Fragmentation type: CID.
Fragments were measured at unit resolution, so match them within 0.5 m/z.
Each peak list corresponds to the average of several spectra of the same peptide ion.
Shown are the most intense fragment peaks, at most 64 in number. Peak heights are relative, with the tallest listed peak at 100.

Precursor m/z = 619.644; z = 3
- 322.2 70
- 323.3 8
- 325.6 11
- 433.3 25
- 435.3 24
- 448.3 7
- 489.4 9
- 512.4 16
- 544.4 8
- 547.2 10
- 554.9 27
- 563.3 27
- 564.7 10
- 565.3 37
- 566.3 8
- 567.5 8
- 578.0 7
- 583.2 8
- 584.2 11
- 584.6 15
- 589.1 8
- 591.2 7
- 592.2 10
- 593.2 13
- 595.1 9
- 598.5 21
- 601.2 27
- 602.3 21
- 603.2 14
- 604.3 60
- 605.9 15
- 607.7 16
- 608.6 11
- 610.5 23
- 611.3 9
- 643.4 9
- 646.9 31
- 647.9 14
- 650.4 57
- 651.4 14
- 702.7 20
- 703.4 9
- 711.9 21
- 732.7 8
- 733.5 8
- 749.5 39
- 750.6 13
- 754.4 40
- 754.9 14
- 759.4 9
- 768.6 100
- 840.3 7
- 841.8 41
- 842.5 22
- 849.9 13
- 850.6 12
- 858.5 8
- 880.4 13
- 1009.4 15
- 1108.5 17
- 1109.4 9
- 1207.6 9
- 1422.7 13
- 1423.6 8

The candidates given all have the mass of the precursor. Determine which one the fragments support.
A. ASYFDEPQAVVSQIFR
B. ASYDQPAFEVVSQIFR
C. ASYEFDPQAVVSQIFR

Best fit: B

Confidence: firm, 99%
Ion assignments: 768.6 y13²⁺ or b14²⁺, 322.2 y2 or b3, 604.3 b11²⁺, 650.4 y5, 841.8 b15²⁺, 749.5 y6, 565.3 b5, 646.9 y11²⁺, 554.9 b10²⁺, 563.3 y4 or y9²⁺, 435.3 y3, 598.5 y10²⁺, 711.9 b13²⁺, 1108.5 b10, 1009.4 b9, 651.4 y5 iso1, 1422.7 b13, 750.6 y6 iso1, 849.9 y14²⁺, 880.4 b8, 547.2 b5-H2O, 1207.6 b11, 759.4 b14-H2O²⁺ or y13-H2O²⁺, 1109.4 b10 iso1, 489.4 y8²⁺, 566.3 b5 iso1, 733.5 b7, 1423.6 b13 iso1